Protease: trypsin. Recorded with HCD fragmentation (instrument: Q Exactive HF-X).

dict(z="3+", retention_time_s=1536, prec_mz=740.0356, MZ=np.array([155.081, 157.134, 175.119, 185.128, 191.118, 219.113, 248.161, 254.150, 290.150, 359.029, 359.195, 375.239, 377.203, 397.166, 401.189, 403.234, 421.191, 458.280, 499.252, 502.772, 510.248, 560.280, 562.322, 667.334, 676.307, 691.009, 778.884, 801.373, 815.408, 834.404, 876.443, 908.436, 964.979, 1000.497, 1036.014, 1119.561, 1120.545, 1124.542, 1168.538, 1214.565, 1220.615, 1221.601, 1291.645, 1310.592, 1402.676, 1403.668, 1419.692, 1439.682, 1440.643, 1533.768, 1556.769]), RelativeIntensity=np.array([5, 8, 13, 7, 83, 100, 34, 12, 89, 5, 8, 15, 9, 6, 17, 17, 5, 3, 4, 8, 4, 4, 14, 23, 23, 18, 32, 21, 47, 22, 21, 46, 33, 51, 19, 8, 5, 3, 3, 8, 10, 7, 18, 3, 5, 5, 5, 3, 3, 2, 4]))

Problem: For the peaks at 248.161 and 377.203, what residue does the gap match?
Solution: The step is 129.042; glutamate (E) has residue mass 129.043 and matches it.

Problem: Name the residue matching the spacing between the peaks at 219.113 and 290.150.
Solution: The step is 71.037; alanine (A) has residue mass 71.037 and matches it.

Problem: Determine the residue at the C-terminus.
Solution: Lysine, K.

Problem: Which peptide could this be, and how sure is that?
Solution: FAALMQHQATDKDQAGKETK, very strong

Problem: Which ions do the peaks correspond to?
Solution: 157.134 is internal AL-CO; 185.128 is internal AL; 191.118 is a(2); 219.113 is b(2); 248.161 is y(2); 290.150 is b(3); 359.195 is y(3)-H2O; 375.239 is a(4); 377.203 is y(3); 397.166 is internal MQH; 403.234 is b(4); 502.772 is y(9)²⁺; 510.248 is internal LMQH; 560.280 is y(10)²⁺; 562.322 is y(5); 667.334 is y(18)³⁺; 691.009 is y(19)³⁺; 778.884 is y(14)²⁺; 834.404 is y(15)-NH3²⁺; 876.443 is y(8); 908.436 is y(16)²⁺; 964.979 is y(17)²⁺; 1000.497 is y(18)²⁺; 1036.014 is y(19)²⁺; 1119.561 is y(10); 1214.565 is b(11); 1220.615 is y(11); 1291.645 is y(12); 1402.676 is y(13)-NH3; 1403.668 is y(13)-NH3 M+1; 1439.682 is b(13)-H2O; 1556.769 is y(14)